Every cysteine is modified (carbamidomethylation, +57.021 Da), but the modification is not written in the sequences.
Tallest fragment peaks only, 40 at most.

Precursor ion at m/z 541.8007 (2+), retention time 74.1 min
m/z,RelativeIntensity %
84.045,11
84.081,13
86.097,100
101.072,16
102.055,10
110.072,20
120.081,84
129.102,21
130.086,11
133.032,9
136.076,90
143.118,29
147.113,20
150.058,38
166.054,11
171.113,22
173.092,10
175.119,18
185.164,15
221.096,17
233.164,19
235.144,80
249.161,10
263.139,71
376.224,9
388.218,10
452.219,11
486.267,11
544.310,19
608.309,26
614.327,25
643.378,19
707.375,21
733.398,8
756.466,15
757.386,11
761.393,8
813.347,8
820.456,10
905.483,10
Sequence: VYIVGVGM[Oxidation]TK - 99%
Mods: oxidation on M8
Precursor error: +2.5 ppm
Precursor neutral mass: 1081.587 Da
Order not shown by the fragments: V1-Y2, G5-V6, G7-T9
Fragment ions: 86.10 imm L/I, 136.08 imm Y, 235.14 a2, 263.14 b2, 608.31 y6, 129.10 y1-H2O, 707.38 y7, 147.11 y1, 643.38 y7-CH4SO, 544.31 y6-CH4SO, 756.47 y8-CH4SO, 84.08 imm K-NH3, 130.09 y1-NH3, 452.22 y4, 388.22 y4-CH4SO, 820.46 y8, 376.22 b3

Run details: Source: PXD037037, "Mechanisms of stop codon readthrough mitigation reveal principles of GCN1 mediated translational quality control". Species listed for the study: Caenorhabditis elegans and Homo sapiens. Proteolytic enzyme: trypsin. The fragmentation method was HCD, and the measurements were made on Q Exactive HF.